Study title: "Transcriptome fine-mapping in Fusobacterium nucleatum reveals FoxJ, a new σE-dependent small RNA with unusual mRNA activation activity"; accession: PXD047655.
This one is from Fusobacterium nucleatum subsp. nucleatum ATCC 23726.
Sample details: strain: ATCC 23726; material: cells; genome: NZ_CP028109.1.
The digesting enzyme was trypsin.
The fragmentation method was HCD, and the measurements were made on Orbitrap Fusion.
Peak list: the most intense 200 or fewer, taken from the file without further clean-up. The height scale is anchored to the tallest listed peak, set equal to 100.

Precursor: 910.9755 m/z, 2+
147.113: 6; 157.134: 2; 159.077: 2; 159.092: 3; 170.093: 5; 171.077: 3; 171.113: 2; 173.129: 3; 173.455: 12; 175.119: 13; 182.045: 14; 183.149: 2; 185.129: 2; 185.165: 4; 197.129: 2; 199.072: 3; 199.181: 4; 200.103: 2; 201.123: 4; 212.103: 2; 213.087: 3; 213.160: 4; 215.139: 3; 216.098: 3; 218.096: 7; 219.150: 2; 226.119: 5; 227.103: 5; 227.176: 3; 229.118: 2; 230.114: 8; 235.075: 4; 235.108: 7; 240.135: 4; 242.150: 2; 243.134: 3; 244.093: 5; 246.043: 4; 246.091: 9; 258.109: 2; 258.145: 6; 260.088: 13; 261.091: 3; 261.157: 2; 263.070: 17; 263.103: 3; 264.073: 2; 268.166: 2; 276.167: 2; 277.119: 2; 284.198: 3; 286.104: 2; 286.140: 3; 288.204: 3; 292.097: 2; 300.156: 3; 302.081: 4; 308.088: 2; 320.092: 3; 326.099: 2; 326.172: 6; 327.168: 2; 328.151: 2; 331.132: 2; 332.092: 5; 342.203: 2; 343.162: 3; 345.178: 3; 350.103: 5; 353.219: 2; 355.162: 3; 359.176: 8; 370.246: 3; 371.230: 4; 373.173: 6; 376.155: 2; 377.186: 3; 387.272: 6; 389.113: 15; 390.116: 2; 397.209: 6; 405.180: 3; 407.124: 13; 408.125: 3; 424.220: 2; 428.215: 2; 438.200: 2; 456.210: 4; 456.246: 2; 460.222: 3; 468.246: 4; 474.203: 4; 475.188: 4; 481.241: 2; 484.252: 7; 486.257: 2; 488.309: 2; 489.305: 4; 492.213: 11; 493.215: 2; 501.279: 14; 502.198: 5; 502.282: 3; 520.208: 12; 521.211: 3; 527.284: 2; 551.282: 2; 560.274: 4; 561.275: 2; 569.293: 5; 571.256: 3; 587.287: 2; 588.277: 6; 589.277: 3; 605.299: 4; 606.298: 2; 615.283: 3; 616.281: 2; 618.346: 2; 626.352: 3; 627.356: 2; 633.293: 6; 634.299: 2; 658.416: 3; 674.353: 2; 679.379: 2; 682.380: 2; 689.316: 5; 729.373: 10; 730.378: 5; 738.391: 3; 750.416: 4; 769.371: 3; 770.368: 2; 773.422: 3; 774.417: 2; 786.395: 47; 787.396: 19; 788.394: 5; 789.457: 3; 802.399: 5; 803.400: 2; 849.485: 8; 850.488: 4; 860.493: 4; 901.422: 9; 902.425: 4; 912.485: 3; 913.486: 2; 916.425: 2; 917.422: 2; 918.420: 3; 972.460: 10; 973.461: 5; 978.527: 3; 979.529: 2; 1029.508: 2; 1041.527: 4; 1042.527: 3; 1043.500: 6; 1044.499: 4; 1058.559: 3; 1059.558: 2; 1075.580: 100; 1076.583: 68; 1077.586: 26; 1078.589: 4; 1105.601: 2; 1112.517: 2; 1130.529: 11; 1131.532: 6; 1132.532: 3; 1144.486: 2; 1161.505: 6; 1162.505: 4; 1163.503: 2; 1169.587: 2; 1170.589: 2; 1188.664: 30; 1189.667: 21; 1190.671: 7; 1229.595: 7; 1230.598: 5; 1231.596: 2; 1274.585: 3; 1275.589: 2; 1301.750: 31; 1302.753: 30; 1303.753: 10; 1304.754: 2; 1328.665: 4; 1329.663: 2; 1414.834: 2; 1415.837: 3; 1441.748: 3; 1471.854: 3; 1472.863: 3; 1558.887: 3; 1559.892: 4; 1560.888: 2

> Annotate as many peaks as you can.
175.119: y1 +R, 387.272: y3 +LV, 679.379: y5 +YE, 750.416: y6 +A, 849.485: y7 +V, 978.527: y8 +E, 1075.580: y9 +P, 1188.664: y10 +L, 1301.750: y11 +L, 1414.834: y12 +I, 1471.854: y13 +G, 1558.887: y14 +S, 263.070: b2 +DM(+15.99), 350.103: b3 +S, 407.124: b4 +G, 520.208: b5 +I, 633.293: b6 +L, 370.246: y3-NH3, 1058.559: y9-NH3, 199.072: b2-CH4SO, 286.104: b3-CH4SO, 332.092: b3-H2O, 389.113: b4-H2O, 456.210: b5-CH4SO, 502.198: b5-H2O, 569.293: b6-CH4SO, 615.283: b6-H2O, 682.380: b7-CH4SO, 235.075: a2, 492.213: a5, 605.299: a6, 171.113: int(GI), 185.165: int(LV-CO), 199.181: int(IL-CO), 201.123: int(EV-CO), 213.160: int(LV), 215.139: int(EL-CO), 227.103: int(PE), 227.176: int(IL), 229.118: int(EV), 235.108: int(AY), 240.135: int(SGI-H2O), 243.134: int(EL), 258.145: int(SGI), 284.198: int(GIL), 292.097: int(M(+15.99)SG), 300.156: int(EVA), 326.172: int(PEV), 342.203: int(ELV), 371.230: int(SGIL), 397.209: int(PEVA), 405.180: int(M(+15.99)SGI), 560.274: int(PEVAY), 689.316: int(PEVAYE), 264.073: b2 isotope, 390.116: b4-H2O isotope, 408.125: b4 isotope, 493.215: a5 isotope, 521.211: b5 isotope, 561.275: int(PEVAY) isotope, 606.298: a6 isotope, 616.281: b6-H2O isotope, 634.299: b6 isotope, 850.488: y7 isotope, 979.529: y8 isotope, 1059.558: y9-NH3 isotope, 1076.583: y9 isotope, 1077.586: y9 2nd isotope, 1078.589: y9 3rd isotope, 1189.667: y10 isotope, 1190.671: y10 2nd isotope, 1302.753: y11 isotope, 1303.753: y11 2nd isotope, 1304.754: y11 3rd isotope, 1415.837: y12 isotope, 1472.863: y13 isotope, 1559.892: y14 isotope, 1560.888: y14 2nd isotope

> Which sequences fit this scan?
DM(+15.99)SGILLPEVAYELVR [confident]

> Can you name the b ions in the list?
b2, b3, b4, b5 and b6.

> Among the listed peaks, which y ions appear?
y1, y3, y5, y6, y7, y8, y9, y10, y11, y12, y13 and y14.

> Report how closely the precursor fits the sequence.
The calculated m/z equals 910.9768; accordingly, the error equals -1.4 ppm.